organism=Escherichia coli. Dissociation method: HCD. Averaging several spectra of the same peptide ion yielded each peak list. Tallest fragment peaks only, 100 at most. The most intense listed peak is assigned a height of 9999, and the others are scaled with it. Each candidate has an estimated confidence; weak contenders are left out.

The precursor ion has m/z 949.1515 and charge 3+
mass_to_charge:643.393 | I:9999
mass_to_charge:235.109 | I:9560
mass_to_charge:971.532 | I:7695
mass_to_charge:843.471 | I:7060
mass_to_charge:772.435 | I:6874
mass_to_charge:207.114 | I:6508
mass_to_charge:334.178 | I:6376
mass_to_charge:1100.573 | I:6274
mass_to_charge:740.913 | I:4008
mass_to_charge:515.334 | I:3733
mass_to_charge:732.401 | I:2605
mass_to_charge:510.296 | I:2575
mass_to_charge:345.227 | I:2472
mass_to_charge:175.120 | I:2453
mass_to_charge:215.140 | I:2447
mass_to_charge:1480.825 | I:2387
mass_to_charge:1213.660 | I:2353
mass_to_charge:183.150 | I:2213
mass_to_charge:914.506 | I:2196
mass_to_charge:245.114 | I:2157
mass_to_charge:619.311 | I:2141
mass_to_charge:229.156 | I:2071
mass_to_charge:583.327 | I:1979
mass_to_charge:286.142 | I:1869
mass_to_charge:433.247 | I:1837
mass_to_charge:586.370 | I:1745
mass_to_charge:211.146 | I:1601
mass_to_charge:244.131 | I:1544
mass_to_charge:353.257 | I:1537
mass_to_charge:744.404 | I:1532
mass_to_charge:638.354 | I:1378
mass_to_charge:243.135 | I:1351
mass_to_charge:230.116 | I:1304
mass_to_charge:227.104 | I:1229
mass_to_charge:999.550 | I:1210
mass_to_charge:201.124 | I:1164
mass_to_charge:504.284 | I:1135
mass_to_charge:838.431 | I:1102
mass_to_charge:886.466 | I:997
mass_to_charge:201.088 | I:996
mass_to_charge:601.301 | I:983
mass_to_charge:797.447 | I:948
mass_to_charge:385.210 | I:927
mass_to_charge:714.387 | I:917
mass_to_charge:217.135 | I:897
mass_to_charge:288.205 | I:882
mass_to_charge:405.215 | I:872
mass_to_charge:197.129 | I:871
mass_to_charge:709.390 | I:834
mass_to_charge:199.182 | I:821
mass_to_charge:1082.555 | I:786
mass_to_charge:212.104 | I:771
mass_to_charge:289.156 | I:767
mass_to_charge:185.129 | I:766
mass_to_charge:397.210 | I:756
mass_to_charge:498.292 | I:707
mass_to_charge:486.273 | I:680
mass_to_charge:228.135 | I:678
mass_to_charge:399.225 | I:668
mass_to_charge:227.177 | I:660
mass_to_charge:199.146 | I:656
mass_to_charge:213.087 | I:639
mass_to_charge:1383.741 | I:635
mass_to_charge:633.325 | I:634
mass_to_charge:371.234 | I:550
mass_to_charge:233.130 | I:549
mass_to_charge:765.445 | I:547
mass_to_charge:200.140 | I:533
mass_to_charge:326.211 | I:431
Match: M[Oxidation]DNEKSFVVADIPGLIEGAAEGAGLGIR
Confidence: 0.99
Alternatives: none
Modifications: oxidation on M1
Calculated mass: 2844.4328 Da
Share of listed intensity explained: 75%
Source protein: GTPase ObgE/CgtA (obgE, P42641)
Residues: 203-230
Residues the ladder does not order: M1-D11, P13-L15, G24-L25
Ion assignments: 175.120 is y1 | 288.205 is y2 | 345.227 is y3 | 515.334 is y5 | 586.370 is y6 | 643.393 is y7 | 772.435 is y8 | 843.471 is y9 | 914.506 is y10 | 971.532 is y11 | 486.273 is y11++ | 1100.573 is y12 | 1213.660 is y13 | 1480.825 is y16 | 740.913 is y16++ | 797.447 is y17++ | 1082.555 is y12-H2O | 732.401 is y16-NH3++ | 183.150 is int. IP-CO | 199.146 is int. VV | 199.182 is int. LI-CO | 201.088 is int. AE | 207.114 is int. SF-CO | 211.146 is int. IP | 215.140 is int. IE-CO | 227.177 is int. LI | 228.135 is int. GLG | 235.109 is int. SF | 243.135 is int. IE | 286.142 is int. VAD | 334.178 is int. SFV | 385.210 is int. VVAD | 397.210 is int. ADIP | 399.225 is int. VADI | 433.247 is int. SFVV | 510.296 is int. PGLIE